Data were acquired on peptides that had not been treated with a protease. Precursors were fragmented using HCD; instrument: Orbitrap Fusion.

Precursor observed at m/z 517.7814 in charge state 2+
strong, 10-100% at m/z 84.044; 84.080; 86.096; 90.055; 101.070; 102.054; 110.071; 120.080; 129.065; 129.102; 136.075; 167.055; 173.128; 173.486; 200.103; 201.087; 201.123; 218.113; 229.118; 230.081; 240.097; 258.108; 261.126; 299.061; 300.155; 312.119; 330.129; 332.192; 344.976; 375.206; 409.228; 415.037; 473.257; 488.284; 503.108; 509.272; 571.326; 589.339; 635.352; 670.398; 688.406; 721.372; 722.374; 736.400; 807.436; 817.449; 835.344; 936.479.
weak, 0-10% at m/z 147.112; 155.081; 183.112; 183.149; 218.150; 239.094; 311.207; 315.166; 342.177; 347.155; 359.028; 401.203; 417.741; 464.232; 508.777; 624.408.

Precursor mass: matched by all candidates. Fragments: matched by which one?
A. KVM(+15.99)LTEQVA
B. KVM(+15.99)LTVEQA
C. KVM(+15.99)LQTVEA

Answer: B

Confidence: secure
Annotation: 90.055 -> y1+ | 218.113 -> y2+ | 347.155 -> y3+ | 375.206 -> b3+ | 488.284 -> b4+ | 589.339 -> b5+ | 688.406 -> b6+ | 817.449 -> b7+ | 409.228 -> b7++ | 473.257 -> b8++ | 200.103 -> y2-H2O+ | 201.087 -> y2-NH3+ | 330.129 -> y3-NH3+ | 311.207 -> b3-CH4SO+ | 571.326 -> b5-H2O+ | 624.408 -> b6-CH4SO+ | 670.398 -> b6-H2O+ | 508.777 -> prec-H2O++ | 509.272 -> prec-NH3++ | 84.044 -> immonium E-H2O | 84.080 -> immonium K-NH3 | 86.096 -> immonium L/I | 101.070 -> immonium Q | 102.054 -> immonium E